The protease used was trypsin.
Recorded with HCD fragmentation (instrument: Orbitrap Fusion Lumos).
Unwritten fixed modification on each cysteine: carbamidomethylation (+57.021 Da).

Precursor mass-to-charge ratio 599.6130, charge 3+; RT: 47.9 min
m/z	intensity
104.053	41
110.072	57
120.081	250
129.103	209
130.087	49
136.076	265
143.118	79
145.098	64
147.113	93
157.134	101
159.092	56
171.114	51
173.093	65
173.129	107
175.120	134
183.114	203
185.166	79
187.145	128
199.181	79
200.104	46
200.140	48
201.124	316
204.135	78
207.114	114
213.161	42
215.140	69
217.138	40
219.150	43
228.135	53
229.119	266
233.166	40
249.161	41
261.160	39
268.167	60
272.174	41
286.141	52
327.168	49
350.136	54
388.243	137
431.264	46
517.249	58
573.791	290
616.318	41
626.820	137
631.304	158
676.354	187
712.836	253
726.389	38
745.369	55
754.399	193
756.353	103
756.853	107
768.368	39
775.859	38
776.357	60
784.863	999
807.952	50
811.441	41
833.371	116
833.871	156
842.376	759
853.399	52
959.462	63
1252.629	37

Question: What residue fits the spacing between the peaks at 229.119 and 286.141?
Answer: A difference of 57.022 is observed; it matches glycine (G), residue mass 57.021.

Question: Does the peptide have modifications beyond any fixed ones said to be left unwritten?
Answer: Modifications to report: none.

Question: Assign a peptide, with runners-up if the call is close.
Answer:
#1 LDGSYDLYFYGDGRR (99%)

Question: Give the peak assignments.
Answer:
175.120,y1
388.243,y3
517.249,y8++
573.791,y9++
631.304,y10++
712.836,y11++
756.353,y12++
784.863,y13++
842.376,y14++
229.119,b2
286.141,b3
853.399,y7-NH3
775.859,y13-H2O++
776.357,y13-NH3++
833.371,y14-H2O++
833.871,y14-NH3++
201.124,a2
120.081,imm F
136.076,imm Y
756.853,y12++ iso1

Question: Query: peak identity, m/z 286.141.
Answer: The ion at m/z 286.141 is b3, corresponding to the first 3 residues (LDG), charge 1+.

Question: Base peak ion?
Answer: m/z 784.863 corresponds to y13++, i.e. the last 13 residues (GSYDLYFYGDGRR), charge 2+.